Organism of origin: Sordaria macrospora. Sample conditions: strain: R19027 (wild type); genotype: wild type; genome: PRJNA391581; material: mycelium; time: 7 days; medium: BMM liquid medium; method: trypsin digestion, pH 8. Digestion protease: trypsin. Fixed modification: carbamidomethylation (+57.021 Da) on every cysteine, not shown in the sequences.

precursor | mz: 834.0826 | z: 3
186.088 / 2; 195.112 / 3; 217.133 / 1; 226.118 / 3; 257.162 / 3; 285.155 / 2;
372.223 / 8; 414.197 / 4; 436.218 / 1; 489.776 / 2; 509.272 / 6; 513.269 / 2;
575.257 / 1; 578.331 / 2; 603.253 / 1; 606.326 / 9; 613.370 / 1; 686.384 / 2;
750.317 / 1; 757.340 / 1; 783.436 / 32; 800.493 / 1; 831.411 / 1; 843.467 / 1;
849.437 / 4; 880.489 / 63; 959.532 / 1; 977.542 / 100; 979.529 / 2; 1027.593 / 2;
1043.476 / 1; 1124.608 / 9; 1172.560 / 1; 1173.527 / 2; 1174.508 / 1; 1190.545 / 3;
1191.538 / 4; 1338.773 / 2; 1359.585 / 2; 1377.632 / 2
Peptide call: GGAVEVNFGPDFWFPPPGSGLPQK
Confidence: 99%
PTMs: none; Chemical formula: C119H166N28O32; Theoretical neutral mass: 2499.2223 Da; Share of listed intensity explained: 86%; Backbone bonds with an ion: 13 of 23; Order not fixed by the main ion series: G1-A3, N7-G9, P10-D11, G18-L21, P22-K24
Peak identities: b3 at 186.088 | internal-PP at 195.112 | internal-PQ at 226.118 | y2-H2O at 257.162 | b4 at 285.155 | y3 at 372.223 | b5 at 414.197 | internal-PPPGS at 436.218 | internal-PPGSGL at 509.272 | b6 at 513.269 | y7 at 686.384 | y8 at 783.436 | b9 at 831.411 | y9 at 880.489 | y10-H2O at 959.532 | y10 at 977.542 | b11 at 1043.476 | y11 at 1124.608 | b12-NH3 at 1173.527 | b12 at 1190.545 | b13-NH3 at 1359.585